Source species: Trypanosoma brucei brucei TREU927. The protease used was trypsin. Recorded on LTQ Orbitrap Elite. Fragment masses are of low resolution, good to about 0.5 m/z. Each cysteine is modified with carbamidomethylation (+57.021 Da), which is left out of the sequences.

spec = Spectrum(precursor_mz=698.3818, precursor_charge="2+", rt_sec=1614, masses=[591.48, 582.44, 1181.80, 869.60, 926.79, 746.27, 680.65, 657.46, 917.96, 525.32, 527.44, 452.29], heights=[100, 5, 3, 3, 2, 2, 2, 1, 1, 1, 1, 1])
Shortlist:
- TIPSAGPN[Deamidated]GIVVNR (fairly confident)
Modifications: deamidation on N8; Calculated mass: 1394.7518 Da; Precursor mass error: -2.0 ppm; Matched intensity: 90%; Bonds covered: 4 of 13; Source protein: RNA-editing substrate-binding complex 5 protein domain-containing protein (Tb10.389.1910, Q389F5); Protein's organism: Trypanosoma brucei; Order taken from the database: T1-I2, P3-A5, P7-N8, G9-R14
Assignments: b6 = 527.44, y12^2 = 591.48, y6 = 657.46, y8 = 869.60, y9 = 926.79, y12 = 1181.80